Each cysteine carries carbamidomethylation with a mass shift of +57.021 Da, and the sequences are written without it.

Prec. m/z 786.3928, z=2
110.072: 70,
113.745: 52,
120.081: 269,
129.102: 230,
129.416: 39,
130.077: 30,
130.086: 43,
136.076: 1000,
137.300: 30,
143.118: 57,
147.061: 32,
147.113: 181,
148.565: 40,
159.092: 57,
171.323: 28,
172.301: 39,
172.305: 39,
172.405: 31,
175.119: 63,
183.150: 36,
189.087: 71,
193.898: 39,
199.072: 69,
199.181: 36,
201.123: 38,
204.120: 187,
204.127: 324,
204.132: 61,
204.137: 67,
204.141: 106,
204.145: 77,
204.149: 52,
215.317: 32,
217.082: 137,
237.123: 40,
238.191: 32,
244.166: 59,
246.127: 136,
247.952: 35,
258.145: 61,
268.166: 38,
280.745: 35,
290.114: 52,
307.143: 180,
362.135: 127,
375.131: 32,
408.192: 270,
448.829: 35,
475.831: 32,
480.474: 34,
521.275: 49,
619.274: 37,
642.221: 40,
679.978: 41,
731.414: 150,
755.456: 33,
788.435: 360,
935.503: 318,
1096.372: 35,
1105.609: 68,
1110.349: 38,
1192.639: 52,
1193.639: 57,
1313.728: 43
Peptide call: DTYSGLFGPLLTCK, probability 0.99
Molecular formula: C71H110N16O22S
Calculated mass: 1570.7701 Da
Precursor error: +0.6 ppm
Bond coverage: 10 of 13
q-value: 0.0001
Precursor neutral mass: 1570.771 Da
Residues whose order the peaks leave open: D1-T2, G5-L6, P9-L10
Peak identities: 120.081 (imm. F) | 129.102 (y1-H2O) | 130.086 (y1-NH3) | 136.076 (imm. Y) | 147.113 (y1) | 189.087 (a2) | 199.072 (b2-H2O) | 217.082 (b2) | 258.145 (int(SGL)) | 268.166 (int(GPL)) | 290.114 (y2-NH3) | 307.143 (y2) | 362.135 (b3-H2O) | 408.192 (y3) | 521.275 (y4) | 619.274 (b6-H2O) | 731.414 (y6) | 788.435 (y7) | 935.503 (y8) | 1105.609 (y10) | 1192.639 (y11) | 1193.639 (y11 isotope)

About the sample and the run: Proteolysis: trypsin. Which instrument? Q Exactive.